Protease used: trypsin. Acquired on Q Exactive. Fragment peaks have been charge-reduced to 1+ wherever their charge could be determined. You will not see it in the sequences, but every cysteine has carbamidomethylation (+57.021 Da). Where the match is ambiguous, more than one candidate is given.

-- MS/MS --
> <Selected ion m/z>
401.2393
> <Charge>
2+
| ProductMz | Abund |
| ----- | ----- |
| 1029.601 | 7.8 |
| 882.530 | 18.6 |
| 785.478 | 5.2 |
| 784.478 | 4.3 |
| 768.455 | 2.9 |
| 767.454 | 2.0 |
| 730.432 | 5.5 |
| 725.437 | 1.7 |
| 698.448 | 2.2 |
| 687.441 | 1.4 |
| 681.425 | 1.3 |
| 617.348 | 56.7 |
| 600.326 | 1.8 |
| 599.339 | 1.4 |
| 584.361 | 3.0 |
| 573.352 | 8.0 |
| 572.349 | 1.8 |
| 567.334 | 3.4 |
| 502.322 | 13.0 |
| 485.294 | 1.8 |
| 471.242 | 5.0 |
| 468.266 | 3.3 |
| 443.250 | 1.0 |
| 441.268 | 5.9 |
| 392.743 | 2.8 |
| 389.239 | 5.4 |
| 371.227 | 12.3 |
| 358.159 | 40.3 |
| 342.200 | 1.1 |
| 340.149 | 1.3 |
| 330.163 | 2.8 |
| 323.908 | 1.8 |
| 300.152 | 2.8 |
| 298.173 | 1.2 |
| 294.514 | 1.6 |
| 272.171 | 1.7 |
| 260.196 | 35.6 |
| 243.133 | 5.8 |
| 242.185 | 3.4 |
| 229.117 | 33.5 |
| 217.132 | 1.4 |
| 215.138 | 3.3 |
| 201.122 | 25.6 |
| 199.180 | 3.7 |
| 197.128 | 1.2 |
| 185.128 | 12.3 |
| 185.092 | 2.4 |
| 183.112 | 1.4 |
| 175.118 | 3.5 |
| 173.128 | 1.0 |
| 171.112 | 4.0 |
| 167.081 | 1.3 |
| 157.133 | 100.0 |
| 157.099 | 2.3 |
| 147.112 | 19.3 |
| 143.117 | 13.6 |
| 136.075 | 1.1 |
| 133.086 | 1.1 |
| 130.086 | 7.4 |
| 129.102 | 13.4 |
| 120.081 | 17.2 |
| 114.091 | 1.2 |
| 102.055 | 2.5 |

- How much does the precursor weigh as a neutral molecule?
  (m/z − 1.00728) × 2 = 800.464 Da.

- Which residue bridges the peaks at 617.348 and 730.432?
  The separation is 113.084, consistent with leucine or isoleucine (L/I) at residue mass 113.084.

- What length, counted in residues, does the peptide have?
  7 residues in total.

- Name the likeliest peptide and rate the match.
  AIDLEIK (prob. 99%)

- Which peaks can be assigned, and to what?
  157.133 -> a2+ | 617.348 -> y5+ | 358.159 -> internal-DLE | 260.196 -> y2+ | 229.117 -> internal-ID | 201.122 -> internal-ID-CO | 147.112 -> y1+ | 129.102 -> y1-H2O+ | 502.322 -> y4+ | 185.128 -> b2+ | 371.227 -> y3-H2O+ | 130.086 -> y1-NH3+ | 243.133 -> internal-LE | 730.432 -> y6+ | 389.239 -> y3+ | 471.242 -> internal-IDLE | 242.185 -> y2-H2O+ | 215.138 -> internal-LE-CO | 300.152 -> b3+ | 102.055 -> immonium E | 485.294 -> y4-NH3+ | 600.326 -> y5-NH3+ | 599.339 -> y5-H2O+ | 340.149 -> internal-DLE-H2O | 342.200 -> internal-IDL

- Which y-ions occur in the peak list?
  y1, y2, y3, y4, y5 and y6.

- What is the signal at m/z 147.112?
  m/z 147.112 represents y1+, namely the last residue (K), charge 1+.